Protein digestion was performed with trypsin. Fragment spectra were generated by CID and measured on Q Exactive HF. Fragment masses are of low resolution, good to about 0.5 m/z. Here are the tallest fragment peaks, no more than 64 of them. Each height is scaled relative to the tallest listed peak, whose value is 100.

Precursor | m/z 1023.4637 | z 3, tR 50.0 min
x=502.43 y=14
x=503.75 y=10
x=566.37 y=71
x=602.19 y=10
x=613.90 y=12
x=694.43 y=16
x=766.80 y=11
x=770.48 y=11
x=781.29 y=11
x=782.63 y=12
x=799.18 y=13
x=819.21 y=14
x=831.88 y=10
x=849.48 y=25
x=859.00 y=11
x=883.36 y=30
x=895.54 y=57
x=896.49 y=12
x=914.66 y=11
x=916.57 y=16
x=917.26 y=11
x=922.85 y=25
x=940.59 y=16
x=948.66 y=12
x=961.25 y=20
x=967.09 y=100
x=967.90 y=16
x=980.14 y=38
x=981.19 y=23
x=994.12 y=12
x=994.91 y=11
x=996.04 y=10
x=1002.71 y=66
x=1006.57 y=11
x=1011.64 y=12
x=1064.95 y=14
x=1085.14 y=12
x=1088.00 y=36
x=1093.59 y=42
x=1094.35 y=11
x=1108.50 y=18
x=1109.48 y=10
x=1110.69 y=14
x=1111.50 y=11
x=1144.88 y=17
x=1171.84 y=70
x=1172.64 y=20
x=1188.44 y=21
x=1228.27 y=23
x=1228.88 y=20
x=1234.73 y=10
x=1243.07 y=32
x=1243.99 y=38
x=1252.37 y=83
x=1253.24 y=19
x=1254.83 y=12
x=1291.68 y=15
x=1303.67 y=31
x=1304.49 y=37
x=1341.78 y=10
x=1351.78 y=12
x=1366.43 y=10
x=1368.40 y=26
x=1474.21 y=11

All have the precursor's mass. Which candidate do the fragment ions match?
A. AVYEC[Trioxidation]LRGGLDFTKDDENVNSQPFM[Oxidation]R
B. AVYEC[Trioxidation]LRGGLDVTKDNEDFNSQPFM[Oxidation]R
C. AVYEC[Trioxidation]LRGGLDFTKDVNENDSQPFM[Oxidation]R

Option A. b and y ions matched in the spectrum: 24 for A, 19 for B and 21 for C.

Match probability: 90%
Fragment matches:
- 967.09: y24³⁺
- 1252.37: b22²⁺
- 566.37: y4
- 1171.84: y20²⁺
- 895.54: y7
- 1093.59: y19²⁺
- 980.14: y16²⁺
- 1243.07: b22-H2O²⁺
- 1303.67: y22²⁺
- 883.36: b7
- 1368.40: y23²⁺
- 922.85: y15²⁺
- 1228.27: y21²⁺
- 1188.44: b21²⁺
- 1108.50: y9
- 1144.88: b20²⁺
- 694.43: y5
- 940.59: b8
- 916.57: b16²⁺ or b24³⁺
- 1291.68: b23-H2O²⁺
- 1064.95: y18²⁺
- 1110.69: b10
- 896.49: y7 M+1
- 859.00: b15²⁺
- 781.29: y6
- 1111.50: b10 M+1
- 1109.48: y9 M+1